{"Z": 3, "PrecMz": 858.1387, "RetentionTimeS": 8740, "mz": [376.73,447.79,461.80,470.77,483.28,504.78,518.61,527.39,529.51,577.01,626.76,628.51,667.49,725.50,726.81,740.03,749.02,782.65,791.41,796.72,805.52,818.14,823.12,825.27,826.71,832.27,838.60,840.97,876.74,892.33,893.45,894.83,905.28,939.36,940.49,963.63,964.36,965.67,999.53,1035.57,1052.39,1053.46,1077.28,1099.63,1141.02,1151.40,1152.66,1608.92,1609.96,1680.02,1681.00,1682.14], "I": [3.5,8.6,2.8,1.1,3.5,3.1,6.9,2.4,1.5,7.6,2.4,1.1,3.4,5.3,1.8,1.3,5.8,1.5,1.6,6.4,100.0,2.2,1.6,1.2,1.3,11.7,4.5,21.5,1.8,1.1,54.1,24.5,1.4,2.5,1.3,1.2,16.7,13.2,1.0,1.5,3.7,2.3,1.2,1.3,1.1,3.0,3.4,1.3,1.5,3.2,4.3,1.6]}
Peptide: (+229.16)-NPNAVLTLVDDNLAPEYQK(+229.16)
Certainty: 99%
PTMs: a TMT 6/10/11-plex tag on the N-terminus and a TMT 6/10/11-plex tag on K19; Formula: C109[13C]8H188N26[15N]2O36; Calculated mass: 2571.3950 Da; Bond coverage: 5 of 18
Ions assigned: 527.39 = a3, 667.49 = y3, 725.50 = b5, 838.60 = b6, 893.45 = y5, 964.36 = y6, 1608.92 = b13, 1609.96 = b13 13C, 1680.02 = b14

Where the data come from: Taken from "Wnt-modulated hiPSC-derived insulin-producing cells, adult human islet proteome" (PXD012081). The sample is from Homo sapiens. Sample details: run type: fraction series; material: hiPSC-derived pancreatic endocrine cells and adult pancreatic islets (mixed in TMT pool); extract: basic pH reversed-phase peptide fraction. The sample was digested using trypsin. Instrument: Orbitrap Fusion, CID. Fragment masses are of low resolution, good to about 0.5 m/z.